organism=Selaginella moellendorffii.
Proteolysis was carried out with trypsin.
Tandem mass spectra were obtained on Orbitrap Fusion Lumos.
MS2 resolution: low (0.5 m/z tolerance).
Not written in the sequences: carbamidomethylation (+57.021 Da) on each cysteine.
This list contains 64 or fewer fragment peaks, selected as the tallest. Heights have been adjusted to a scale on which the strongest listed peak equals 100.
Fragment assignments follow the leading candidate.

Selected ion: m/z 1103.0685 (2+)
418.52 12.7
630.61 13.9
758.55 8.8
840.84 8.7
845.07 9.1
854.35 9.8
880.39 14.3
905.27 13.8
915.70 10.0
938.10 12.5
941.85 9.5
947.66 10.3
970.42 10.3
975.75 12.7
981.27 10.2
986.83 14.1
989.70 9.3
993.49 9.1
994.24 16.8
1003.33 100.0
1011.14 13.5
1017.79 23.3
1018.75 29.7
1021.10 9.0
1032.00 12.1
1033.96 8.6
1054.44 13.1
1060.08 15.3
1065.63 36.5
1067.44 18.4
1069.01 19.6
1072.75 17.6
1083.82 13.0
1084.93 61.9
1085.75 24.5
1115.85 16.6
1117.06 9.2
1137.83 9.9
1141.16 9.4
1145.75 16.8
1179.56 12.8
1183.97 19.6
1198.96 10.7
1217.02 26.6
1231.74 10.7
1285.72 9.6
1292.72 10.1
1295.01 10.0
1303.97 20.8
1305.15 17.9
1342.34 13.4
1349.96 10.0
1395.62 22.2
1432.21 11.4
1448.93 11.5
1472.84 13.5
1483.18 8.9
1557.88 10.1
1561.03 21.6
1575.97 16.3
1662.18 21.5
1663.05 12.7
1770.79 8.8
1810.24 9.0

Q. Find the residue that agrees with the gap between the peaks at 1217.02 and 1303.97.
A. Taking the difference yields 86.95, in agreement with serine (S), residue mass 87.03.

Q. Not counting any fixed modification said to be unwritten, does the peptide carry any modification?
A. No reportable modification.

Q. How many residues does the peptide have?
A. It contains 20 residues.

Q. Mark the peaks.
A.
mz,ion
418.52,y4
630.61,y6 +LV
986.83,y9 +QEV
1115.85,y10 +E
1217.02,y11 +T
1303.97,y12 +S
1561.03,y14 +EQ
1662.18,y15 +T
905.27,y16^2+ +F
1003.33,y18^2+ +PV
989.70,b9
1575.97,b14
1072.75,b10-H2O
1557.88,b14-H2O
1305.15,y12 isotope
1663.05,y15 isotope

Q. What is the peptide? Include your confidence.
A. EAPVFTEQSTEQEVLVTGIK
Confidence: confident

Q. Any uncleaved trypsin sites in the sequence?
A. No, none.

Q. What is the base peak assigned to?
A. You are looking at y18^2+ at m/z 1003.33, which corresponds to the last 18 residues (PVFTEQSTEQEVLVTGIK), charge 2+.